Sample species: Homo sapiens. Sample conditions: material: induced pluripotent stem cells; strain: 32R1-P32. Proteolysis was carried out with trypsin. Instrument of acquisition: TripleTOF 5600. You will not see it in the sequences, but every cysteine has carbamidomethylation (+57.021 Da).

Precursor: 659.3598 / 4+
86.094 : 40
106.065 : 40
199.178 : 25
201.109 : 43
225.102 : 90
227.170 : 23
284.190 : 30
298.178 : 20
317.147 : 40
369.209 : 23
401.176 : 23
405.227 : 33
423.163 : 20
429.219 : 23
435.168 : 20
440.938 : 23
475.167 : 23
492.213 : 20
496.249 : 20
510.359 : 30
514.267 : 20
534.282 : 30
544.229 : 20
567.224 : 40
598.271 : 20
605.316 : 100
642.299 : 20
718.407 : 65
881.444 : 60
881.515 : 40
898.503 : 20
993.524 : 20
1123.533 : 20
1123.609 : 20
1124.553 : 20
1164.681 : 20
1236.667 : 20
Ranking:
#1 QFLNRDDIGIILINQYIAEMVR - about even
Identified fragments: y3 (405.227), y5 (605.316), y7 (881.444), y19(2+) (1123.609), y8-H2O(2+) (496.249), imm(L/I) (86.094)